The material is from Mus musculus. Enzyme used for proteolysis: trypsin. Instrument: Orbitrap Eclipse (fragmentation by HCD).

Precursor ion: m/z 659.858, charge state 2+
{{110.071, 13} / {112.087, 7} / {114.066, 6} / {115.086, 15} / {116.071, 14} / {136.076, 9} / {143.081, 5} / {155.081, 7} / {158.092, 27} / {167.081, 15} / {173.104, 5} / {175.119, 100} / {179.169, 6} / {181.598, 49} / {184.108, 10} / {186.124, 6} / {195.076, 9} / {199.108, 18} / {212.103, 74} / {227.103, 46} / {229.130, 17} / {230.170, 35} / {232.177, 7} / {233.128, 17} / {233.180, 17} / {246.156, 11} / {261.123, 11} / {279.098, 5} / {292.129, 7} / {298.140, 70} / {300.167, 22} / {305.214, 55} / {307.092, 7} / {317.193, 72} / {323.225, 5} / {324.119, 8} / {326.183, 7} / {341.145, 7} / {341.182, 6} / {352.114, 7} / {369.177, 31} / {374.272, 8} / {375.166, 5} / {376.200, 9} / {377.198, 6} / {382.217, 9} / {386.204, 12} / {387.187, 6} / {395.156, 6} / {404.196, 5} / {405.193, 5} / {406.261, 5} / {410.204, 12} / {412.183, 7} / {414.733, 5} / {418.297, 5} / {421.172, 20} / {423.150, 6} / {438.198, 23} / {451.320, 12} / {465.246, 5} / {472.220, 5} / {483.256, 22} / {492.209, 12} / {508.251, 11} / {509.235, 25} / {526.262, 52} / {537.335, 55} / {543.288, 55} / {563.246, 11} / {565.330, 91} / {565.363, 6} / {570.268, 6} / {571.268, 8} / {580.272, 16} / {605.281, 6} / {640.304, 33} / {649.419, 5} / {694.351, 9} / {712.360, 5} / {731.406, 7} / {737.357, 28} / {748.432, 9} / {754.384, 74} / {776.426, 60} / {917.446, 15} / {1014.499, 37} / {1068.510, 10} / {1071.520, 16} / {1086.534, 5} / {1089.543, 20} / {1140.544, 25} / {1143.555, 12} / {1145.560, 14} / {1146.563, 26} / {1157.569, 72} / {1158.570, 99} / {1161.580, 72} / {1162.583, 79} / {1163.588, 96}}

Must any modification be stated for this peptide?
Yes, the peptide has a TMTpro tag on the N-terminus.

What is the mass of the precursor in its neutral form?
1317.701 Da, the result of (m/z minus 1.00728) times 2.

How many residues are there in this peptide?
Its length is 9 residues.

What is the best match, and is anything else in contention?
[TMTpro]-PYPNPEAAR, very high

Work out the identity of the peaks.
imm. R-NH3: 112.087
imm. Y: 136.076
y1-NH3: 158.092
y1: 175.119
y2-NH3: 229.130
y2: 246.156
int. PEA: 298.140
y3-NH3: 300.167
intact tag: 305.214
y3: 317.193
int. NPE: 341.145
int. PEAA: 369.177
a1: 374.272
int. YPN: 375.166
int. NPEA: 412.183
int. PNPE: 438.198
int. YPNP: 472.220
int. PNPEA: 509.235
y5-NH3: 526.262
a2: 537.335
y5: 543.288
b2: 565.330
int. PNPEAA: 580.272
y6-NH3: 640.304
y7-NH3: 737.357
a4: 748.432
y7: 754.384
b4: 776.426
y8: 917.446

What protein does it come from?
Cytochrome c1, heme protein, mitochondrial (Cyc1, Q9D0M3), residues 178 to 186.

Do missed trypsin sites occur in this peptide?
None present.